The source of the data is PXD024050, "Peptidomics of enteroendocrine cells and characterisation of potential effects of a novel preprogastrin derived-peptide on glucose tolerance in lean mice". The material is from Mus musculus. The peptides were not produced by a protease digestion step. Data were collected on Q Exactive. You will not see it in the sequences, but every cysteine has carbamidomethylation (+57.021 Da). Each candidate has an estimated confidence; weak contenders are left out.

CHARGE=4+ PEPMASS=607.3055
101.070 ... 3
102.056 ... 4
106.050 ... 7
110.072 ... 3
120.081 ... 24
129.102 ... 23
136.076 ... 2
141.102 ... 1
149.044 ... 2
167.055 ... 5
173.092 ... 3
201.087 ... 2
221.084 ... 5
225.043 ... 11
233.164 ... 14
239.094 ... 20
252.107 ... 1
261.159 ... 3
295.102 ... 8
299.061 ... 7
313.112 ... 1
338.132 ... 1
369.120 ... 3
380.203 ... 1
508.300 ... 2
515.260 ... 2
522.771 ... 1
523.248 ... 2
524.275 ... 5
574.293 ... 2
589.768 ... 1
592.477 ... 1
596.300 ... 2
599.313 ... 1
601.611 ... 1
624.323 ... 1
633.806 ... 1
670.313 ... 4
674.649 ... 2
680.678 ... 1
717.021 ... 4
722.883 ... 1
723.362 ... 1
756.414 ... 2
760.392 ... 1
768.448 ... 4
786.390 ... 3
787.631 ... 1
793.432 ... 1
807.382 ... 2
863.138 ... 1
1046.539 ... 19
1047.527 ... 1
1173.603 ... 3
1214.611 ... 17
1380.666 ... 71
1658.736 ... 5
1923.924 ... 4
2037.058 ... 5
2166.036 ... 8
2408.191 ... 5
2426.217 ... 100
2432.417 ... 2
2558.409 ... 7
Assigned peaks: y3 = 338.132; y5 = 523.248; y6 = 670.313; y7 = 807.382; y12 = 1380.666; y14 = 1658.736; y15+++ = 596.300; y16 = 1923.924; y18 = 2166.036; y19+++ = 760.392; b2 = 261.159; b6 = 768.448; b8 = 1046.539; y11-NH3++ = 633.806; b8-NH3++ = 515.260; a2 = 233.164; internal-KNH = 380.203; internal-KNHK = 508.300; internal-PGQKY = 574.293; imm(Q) = 101.070; imm(H) = 110.072; imm(F) = 120.081; imm(Y) = 136.076
Possible sequences:
1. FLKNHKYDPGQKYHFGKFGD 0.99
Calculated mass: 2425.1967 Da
Bonds covered: 10 of 19
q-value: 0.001